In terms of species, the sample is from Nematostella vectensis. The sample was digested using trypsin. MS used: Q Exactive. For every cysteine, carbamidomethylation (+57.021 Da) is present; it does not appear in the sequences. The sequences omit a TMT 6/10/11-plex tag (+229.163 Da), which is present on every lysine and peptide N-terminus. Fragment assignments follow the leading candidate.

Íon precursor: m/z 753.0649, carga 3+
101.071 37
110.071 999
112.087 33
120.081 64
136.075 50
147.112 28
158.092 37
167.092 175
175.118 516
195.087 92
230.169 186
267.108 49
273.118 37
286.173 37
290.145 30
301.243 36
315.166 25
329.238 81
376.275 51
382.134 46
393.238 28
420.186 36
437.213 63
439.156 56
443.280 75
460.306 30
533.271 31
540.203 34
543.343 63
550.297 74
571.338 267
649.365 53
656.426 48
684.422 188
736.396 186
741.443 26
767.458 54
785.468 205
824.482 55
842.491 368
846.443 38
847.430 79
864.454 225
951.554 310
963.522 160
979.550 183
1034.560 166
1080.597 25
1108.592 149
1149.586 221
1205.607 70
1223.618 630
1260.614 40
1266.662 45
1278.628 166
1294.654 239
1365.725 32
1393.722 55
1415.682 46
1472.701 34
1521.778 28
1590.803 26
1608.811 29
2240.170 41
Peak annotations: 101.071 Imm-Q; 110.071 Imm-H; 112.087 Imm-R-NH3; 120.081 Imm-F; 158.092 y1-NH3; 167.092 int GH-CO; 175.118 y1; 195.087 int GH; 230.169 cleaved tag; 267.108 int HE; 273.118 y2-NH3; 290.145 y2; 301.243 a1; 315.166 int VQS; 329.238 b1; 382.134 int HED; 420.186 y3-NH3; 437.213 y3; 439.156 int GHED; 443.280 b2; 533.271 y4-NH3; 543.343 a3; 550.297 y4; 571.338 b3; 649.365 y5; 656.426 a4; 684.422 b4; 736.396 y6; 767.458 b5-H2O; 785.468 b5; 824.482 b6-H2O; 842.491 b6; 846.443 y7-H2O; 847.430 y7-NH3; 864.454 y7; 951.554 a7; 963.522 y8; 979.550 b7; 1034.560 y9; 1080.597 a8; 1108.592 b8; 1149.586 y10; 1205.607 b9-H2O; 1223.618 b9; 1260.614 y11-H2O; 1266.662 a10; 1278.628 y11; 1294.654 b10; 1365.725 a11; 1393.722 b11; 1415.682 y12; 1472.701 y13; 1521.778 b12; 1590.803 b13-H2O; 1608.811 b13
First choice: VNQLTGHEDAVQSVLFDR - almost certain, 99%
Elemental formula: C95[13C]4H158N27[15N]O32; Monoisotopic mass: 2256.1701 Da; Mass error: +1.2 ppm; Cleavages seen: 17 of 17; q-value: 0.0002; Neutral mass: 2256.173 Da; Residues whose order the peaks leave open: none